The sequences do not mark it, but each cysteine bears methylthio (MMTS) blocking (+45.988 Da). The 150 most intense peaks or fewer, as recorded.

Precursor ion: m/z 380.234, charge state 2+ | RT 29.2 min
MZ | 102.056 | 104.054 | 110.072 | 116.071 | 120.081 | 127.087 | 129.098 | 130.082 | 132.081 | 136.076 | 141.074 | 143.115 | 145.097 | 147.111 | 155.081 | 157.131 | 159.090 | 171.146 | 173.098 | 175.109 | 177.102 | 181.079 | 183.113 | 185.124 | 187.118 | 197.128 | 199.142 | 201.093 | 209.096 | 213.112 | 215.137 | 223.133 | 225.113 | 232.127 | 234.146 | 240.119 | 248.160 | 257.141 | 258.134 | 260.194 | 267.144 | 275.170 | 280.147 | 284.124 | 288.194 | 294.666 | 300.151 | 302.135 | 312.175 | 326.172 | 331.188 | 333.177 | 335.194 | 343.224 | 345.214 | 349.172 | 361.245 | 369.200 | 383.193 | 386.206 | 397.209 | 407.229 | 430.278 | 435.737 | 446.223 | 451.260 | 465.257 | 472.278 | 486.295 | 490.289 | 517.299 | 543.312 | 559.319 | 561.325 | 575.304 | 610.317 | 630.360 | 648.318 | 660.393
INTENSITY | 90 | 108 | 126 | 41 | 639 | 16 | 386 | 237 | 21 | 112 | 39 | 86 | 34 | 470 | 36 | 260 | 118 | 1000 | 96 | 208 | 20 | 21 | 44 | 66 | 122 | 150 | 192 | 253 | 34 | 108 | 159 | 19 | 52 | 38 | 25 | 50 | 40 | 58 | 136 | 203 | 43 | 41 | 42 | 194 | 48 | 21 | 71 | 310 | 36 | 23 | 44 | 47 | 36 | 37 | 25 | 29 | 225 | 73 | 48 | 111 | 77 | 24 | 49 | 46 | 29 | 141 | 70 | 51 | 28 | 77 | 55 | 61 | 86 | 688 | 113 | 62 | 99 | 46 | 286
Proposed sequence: VVAETLK
Estimated confidence: confident, 99%
Other possibilities: none found
Share of listed intensity explained: 40%; Bond coverage: 6 of 6; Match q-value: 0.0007; Observed mass: 758.453 Da
Identified fragments: 102.056 (immonium E) | 147.111 (y1) | 171.146 (a2) | 199.142 (b2) | 260.194 (y2) | 284.124 (int AET-H2O) | 302.135 (int AET) | 361.245 (y3) | 472.278 (y4-H2O) | 490.289 (y4) | 543.312 (y5-H2O) | 561.325 (y5) | 660.393 (y6)

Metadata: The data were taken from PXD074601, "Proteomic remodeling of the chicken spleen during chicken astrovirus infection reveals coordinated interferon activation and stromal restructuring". Sample origin: Gallus gallus. Sample conditions: strain: specific-pathogen-free White Leghorn; material: spleen; time: 4 days post-infection. The digest was prepared with trypsin. These spectra were measured on Q Exactive.